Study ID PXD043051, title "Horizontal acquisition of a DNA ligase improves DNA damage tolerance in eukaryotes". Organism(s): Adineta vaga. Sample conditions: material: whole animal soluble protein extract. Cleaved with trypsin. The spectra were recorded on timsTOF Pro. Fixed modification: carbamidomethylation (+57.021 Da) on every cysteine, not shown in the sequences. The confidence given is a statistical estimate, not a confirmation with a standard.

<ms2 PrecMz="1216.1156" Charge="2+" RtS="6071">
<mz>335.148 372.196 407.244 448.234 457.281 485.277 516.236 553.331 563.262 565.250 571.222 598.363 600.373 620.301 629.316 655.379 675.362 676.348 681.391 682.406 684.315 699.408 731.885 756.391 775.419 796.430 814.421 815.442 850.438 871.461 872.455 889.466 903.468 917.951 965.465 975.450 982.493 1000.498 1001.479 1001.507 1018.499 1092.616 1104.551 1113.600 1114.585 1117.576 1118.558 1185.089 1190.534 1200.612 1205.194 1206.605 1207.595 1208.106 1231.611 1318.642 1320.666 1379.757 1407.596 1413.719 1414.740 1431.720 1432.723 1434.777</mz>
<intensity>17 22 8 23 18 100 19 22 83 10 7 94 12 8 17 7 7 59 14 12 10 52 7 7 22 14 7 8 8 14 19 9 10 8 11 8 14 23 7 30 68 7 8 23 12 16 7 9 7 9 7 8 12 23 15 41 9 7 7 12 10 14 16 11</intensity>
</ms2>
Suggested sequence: [Gln->pyro-Glu]-QIFLLTDGEISNVDQVLDLCR
Assignment confidence: very strong
PTMs: cyclisation to pyroglutamate on the N-terminus
Cleavages seen: 17 of 20
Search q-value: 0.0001
Observed mass: 2430.217 Da
Residues whose order the peaks leave open: Q1-F3, C20-R21
Identified fragments:
| m/z | ion |
|---|---|
| 485.277 | b4 |
| 598.363 | b5 |
| 563.262 | y4 |
| 1018.499 | y8 |
| 676.348 | y5 |
| 699.408 | b6 |
| 1318.642 | y11 |
| 1113.600 | b10 |
| 1208.106 | precursor-NH3²⁺ M+1 |
| 448.234 | y3 |
| 1000.498 | b9 |
| 775.419 | y6 |
| 372.196 | b3 |
| 457.281 | a4 |
| 335.148 | y2 |
| 1117.576 | y9 |
| 1432.723 | y12 M+1 |
| 1231.611 | y10 |
| 681.391 | b6-H2O |
| 796.430 | b7-H2O |
| 1431.720 | y12 |
| 982.493 | b9-H2O |
| 871.461 | b8 |
| 1413.719 | b13 |
| 1207.595 | precursor-NH3²⁺ |
| 965.465 | y17-NH3²⁺ |
| 903.468 | y7 |
| 1200.612 | b11 |
| 1001.479 | y8-NH3 |
| 814.421 | b7 |